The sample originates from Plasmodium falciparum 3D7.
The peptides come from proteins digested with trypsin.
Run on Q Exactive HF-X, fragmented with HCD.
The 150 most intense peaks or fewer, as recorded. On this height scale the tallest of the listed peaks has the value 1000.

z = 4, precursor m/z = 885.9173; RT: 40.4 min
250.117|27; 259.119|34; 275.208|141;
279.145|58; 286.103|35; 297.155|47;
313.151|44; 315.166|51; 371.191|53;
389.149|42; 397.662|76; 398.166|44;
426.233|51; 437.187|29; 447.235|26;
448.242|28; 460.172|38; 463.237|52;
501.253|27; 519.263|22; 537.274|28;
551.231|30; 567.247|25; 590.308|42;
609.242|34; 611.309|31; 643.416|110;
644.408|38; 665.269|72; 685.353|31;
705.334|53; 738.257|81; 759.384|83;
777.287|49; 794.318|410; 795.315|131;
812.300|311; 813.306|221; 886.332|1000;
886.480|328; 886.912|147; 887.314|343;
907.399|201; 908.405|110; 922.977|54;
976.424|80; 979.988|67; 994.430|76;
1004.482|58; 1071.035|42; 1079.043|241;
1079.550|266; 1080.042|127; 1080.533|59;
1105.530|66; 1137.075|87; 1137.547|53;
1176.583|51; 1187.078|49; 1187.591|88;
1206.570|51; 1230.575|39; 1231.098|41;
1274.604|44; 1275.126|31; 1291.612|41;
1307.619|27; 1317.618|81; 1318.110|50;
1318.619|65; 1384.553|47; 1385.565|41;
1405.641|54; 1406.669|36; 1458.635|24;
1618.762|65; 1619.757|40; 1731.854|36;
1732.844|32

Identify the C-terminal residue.
Lysine, i.e. K.

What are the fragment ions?
m/z 275.208: y2
m/z 313.151: int PTN
m/z 389.149: b7-NH3++
m/z 397.662: b7++
m/z 398.166: b7++ iso1
m/z 426.233: int PTNI
m/z 437.187: b4
m/z 551.231: b5
m/z 665.269: b6
m/z 777.287: b7-NH3
m/z 794.318: b7
m/z 795.315: b7 iso1
m/z 907.399: b8
m/z 908.405: b8 iso1
m/z 922.977: y16++
m/z 976.424: b9-H2O
m/z 979.988: y17++
m/z 994.430: b9
m/z 1079.043: y19++
m/z 1079.550: y19++ iso1
m/z 1080.042: y19++ iso2
m/z 1176.583: y10
m/z 1187.078: y21++
m/z 1230.575: y22++
m/z 1274.604: y11-NH3
m/z 1291.612: y11
m/z 1317.618: y24++
m/z 1318.110: y24++ iso1
m/z 1318.619: y24++ iso2
m/z 1384.553: b13
m/z 1385.565: b13 iso1
m/z 1405.641: y12
m/z 1618.762: y14
m/z 1619.757: y14 iso1
m/z 1731.854: y15
m/z 1732.844: y15 iso1

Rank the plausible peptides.
NAHNNNEISSSTDPTNIINVNDKDNENSVDKK
Estimated probability: 0.99
Alternative assignments: none in contention

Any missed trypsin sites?
Count: 2. Location: after K23 and K31.

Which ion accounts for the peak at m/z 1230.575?
Ion y22++ is the peak at m/z 1230.575: the last 22 residues (STDPTNIINVNDKDNENSVDKK), charge 2+.